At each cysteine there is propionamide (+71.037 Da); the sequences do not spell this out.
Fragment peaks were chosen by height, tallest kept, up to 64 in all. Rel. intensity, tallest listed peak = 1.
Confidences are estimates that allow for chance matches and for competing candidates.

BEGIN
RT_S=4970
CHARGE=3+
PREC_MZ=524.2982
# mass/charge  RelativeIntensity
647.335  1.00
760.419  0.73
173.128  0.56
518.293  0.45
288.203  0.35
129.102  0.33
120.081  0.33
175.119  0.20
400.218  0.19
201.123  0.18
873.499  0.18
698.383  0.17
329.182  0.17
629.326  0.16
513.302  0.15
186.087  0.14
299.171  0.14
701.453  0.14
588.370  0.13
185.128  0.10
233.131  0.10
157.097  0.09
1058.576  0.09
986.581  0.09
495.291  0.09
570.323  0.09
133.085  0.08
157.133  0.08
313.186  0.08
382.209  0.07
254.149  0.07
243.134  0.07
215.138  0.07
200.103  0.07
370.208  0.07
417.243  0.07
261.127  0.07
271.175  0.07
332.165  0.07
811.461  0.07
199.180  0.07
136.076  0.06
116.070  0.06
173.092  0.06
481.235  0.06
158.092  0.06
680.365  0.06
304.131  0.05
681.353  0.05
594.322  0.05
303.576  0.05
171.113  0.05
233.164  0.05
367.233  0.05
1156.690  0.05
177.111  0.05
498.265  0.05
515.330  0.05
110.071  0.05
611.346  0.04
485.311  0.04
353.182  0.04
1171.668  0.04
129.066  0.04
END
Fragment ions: 175.119: y1 +R | 288.203: y2 +L | 417.243: y3 +E | 518.293: y4 +T | 647.335: y5 +E | 760.419: y6 +I | 873.499: y7 +I | 1058.576: y9 +GQ | 1171.668: y10 +L | 201.123: b2 +SL | 329.182: b3 +Q | 400.218: b4 +A | 513.302: b5 +L | 570.323: b6 +G | 698.383: b7 +Q | 811.461: b8 +I | 158.092: y1-17 | 271.175: y2-17 | 629.326: y5-18 | 382.209: b4-18 | 495.291: b5-18 | 680.365: b7-18 | 681.353: b7-17 | 173.128: a2 | 485.311: a5 | 157.133: internal-AL-28 | 171.113: internal-LG | 185.128: internal-AL | 186.087: internal-GQ | 200.103: internal-QA | 215.138: internal-IE-28 | 243.134: internal-IE | 299.171: internal-LGQ | 313.186: internal-LQA | 370.208: internal-QALG
Best hit: SLQALGQIIETELR, probability 99%
Modified residues: none | Elemental formula: C68H119N19O23 | Monoisotopic mass: 1569.8726 Da | Precursor error: +0.1 ppm | Share of listed intensity explained: 72% | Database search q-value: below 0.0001 | Observed mass: 1569.873 Da | Residues the ladder does not order: S1-L2

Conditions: Taxon: Bos taurus. Sample details: strain: German Holstein; material: kidney cortex and medulla; medium: total mixed ration, 15% crude protein. The proteins were cleaved with trypsin. The spectra were recorded on Q Exactive HF.